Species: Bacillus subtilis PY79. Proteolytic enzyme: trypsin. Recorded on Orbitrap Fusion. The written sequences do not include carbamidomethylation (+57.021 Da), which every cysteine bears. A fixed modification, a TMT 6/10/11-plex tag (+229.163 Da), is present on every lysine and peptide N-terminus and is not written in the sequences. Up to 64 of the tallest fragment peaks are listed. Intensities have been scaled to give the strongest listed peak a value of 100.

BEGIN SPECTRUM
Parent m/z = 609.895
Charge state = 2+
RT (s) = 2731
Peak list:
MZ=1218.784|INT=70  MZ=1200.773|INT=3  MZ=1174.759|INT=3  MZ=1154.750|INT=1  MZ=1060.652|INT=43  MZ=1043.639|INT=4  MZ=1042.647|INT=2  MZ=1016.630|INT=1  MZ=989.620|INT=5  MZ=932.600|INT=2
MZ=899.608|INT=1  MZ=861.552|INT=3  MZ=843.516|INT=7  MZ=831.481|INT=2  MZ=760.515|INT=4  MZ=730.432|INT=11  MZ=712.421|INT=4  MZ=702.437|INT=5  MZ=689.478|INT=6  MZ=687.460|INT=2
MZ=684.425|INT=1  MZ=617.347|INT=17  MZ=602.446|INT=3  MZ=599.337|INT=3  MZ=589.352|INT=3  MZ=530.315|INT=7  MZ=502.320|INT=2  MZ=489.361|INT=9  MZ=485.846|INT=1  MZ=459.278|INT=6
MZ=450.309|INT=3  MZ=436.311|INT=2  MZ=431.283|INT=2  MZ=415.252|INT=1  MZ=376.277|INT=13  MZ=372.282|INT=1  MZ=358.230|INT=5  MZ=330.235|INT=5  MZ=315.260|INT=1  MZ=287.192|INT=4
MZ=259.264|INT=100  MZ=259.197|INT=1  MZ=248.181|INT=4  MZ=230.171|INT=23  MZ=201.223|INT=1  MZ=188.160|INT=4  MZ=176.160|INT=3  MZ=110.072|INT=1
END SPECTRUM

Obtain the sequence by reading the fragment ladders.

For the precursor at m/z 609.895 in charge state 2+, the neutral mass is 1217.775 Da.

With water plus a proton (19.018) as the starting point, the y ladder from the C-terminus reads:
y1 376.277: +357.259 = K(+229.16)
y2 489.361: +113.084 = L/I
y3 602.446: +113.085 = L/I
y4 689.478: +87.032 = S
y5 760.515: +71.037 = A
y7 932.600: +172.085 = a gap, perhaps A + T
From the last y ion up to MH+: 286.18 = G with the terminal +229.16

The b-ion series, read from the N-terminus, with a start of 1.007 (one proton):
b1 287.192: +286.185 = G with the terminal +229.16
b2 358.230: +71.038 = A
b3 459.278: +101.048 = T
b4 530.315: +71.037 = A
b5 617.347: +87.032 = S
b6 730.432: +113.085 = L/I
b7 843.516: +113.084 = L/I
From: last b ion; to: whole peptide (MH+ - H2O); difference: 357.26 = K(+229.16)

The matched sequence, GATASILK, has a theoretical mass of 1217.775 Da. The ladders do not distinguish L from I.

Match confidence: 99%
Assignments: y1 376.277 | y2 489.361 | y3 602.446 | y4 689.478 | y5 760.515 | y6++ 431.283 | y7 932.600 | b1 287.192 | b2 358.230 | b3 459.278 | b4 530.315 | b5 617.347 | b6 730.432 | b7 843.516 | b5-H2O 599.337 | b6-H2O 712.421 | a1 259.197 | a2 330.235 | a4 502.320 | a5 589.352 | a6 702.437 | parent 1218.784 | cleaved tag 230.171